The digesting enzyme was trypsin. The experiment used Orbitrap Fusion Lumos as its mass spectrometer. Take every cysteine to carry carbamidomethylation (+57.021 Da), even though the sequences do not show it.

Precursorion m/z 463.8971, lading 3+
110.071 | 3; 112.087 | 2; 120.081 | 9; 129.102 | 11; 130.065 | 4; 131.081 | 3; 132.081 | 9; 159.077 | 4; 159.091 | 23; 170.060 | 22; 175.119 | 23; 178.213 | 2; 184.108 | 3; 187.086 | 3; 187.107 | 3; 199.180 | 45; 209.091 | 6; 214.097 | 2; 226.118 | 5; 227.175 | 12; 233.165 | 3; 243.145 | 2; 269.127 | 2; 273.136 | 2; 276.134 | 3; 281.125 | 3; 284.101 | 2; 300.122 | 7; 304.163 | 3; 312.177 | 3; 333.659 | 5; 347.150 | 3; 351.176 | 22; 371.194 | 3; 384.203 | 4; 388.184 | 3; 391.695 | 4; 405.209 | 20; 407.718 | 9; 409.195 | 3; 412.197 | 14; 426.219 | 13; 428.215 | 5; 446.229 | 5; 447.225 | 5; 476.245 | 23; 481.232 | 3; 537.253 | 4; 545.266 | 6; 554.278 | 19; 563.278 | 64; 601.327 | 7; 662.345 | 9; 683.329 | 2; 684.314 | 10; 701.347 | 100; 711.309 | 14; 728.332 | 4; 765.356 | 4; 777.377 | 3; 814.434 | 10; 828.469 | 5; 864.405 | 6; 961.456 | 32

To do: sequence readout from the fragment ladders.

Precursor m/z = 463.8971, charge = 3+, neutral mass = 1388.669 Da.

y-ion ladder, read starting at the C-terminus, from H2O plus a proton (19.018):
y1 175.119: +156.101 = R
y2 304.163: +129.044 = E
y3 405.209: +101.046 = T
y4 476.245: +71.036 = A
y5 563.278: +87.033 = S
y6 662.345: +99.067 = V
y7 777.377: +115.032 = D
y8 864.405: +87.028 = S
y9 961.456: +97.051 = P
The whole peptide (MH+) lies 428.22 above the last y ion, matching a gap that this step does not resolve

The steps fix {428.22}PSDVSATER, where a mass stands for residues that they leave open.

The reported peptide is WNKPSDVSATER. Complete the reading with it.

428.22 = WNK (calculated 428.217)
Calculated mass 1388.668 Da; observed 1388.669 Da.

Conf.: 99%
Matched peaks:
175.119: y1
304.163: y2
405.209: y3
476.245: y4
563.278: y5
662.345: y6
777.377: y7
864.405: y8
961.456: y9
481.232: y9++
728.332: b6
388.184: y3-NH3
545.266: y5-H2O
284.101: b2-NH3
412.197: b3-NH3
711.309: b6-NH3
273.136: a2
428.215: internal KPSD
112.087: Imm-R-NH3
159.091: Imm-W
Probably mixed in: LIFQNHR [z=2] - b2 227.175, y2 312.177, y3 426.219, y4 554.278, y5 701.347, y6 814.434